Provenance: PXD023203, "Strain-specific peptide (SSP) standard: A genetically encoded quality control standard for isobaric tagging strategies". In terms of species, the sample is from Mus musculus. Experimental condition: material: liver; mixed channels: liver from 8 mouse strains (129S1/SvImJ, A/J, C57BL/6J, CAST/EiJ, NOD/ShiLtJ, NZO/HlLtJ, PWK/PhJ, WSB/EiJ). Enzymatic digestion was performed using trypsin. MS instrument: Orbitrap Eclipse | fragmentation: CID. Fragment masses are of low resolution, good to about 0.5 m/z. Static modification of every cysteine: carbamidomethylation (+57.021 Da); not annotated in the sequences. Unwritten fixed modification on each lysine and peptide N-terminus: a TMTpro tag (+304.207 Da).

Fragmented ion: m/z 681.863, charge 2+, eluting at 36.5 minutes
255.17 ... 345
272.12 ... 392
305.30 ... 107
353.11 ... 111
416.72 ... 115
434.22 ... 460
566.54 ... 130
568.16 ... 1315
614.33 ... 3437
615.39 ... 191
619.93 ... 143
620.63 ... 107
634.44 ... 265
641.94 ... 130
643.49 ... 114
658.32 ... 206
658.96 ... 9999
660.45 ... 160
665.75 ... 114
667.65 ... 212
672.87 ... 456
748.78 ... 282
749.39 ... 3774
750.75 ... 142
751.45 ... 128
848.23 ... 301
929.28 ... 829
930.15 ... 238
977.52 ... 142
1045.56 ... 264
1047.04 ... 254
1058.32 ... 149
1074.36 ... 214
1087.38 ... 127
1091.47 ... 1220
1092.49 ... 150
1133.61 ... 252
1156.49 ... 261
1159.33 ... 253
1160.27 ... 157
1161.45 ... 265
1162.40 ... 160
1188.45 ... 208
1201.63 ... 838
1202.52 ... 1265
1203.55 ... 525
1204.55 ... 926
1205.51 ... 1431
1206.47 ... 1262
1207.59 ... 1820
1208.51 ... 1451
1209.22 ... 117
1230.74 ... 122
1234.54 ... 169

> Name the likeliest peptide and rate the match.
ESLDVT(+27.99)NPR
Probability: 90%

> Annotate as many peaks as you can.
m/z 272.12: y2
m/z 614.33: y5
m/z 929.28: y8
m/z 434.22: b1
m/z 634.44: b3
m/z 749.39: b4
m/z 977.52: b6
m/z 1091.47: b7
m/z 1188.45: b8
m/z 255.17: y2-NH3
m/z 1074.36: b7-NH3
m/z 672.87: precursor-H2O++
m/z 615.39: y5 isotope
m/z 930.15: y8 isotope
m/z 1092.49: b7 isotope

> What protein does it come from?
Cytochrome P450 2C38 (Cyp2c38, P56655), residues 253 to 261; it is shared, with other genes numbering 6.